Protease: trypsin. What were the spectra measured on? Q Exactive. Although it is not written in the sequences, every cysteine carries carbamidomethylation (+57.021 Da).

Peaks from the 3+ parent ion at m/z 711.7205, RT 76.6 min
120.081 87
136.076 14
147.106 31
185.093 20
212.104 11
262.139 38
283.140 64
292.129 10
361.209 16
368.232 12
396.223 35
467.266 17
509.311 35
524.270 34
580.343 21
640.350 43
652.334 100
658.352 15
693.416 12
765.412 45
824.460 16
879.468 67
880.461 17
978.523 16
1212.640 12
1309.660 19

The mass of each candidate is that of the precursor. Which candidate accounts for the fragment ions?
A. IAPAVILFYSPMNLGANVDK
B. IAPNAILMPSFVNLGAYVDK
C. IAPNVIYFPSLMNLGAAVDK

Option B.

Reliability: 99%
Fragment annotation: 262.14 = y2, 361.21 = y3, 524.27 = y4, 652.33 = y6, 765.41 = y7, 879.47 = y8, 978.52 = y9, 1212.64 = y11, 1309.66 = y12, 396.22 = b4, 467.27 = b5, 580.34 = b6, 693.42 = b7, 824.46 = b8, 185.09 = int(PS), 212.10 = int(PN), 283.14 = int(APN), 292.13 = int(GAY), 640.35 = int(PNAILM), 658.35 = int(PSFVNL), 120.08 = imm(F), 136.08 = imm(Y)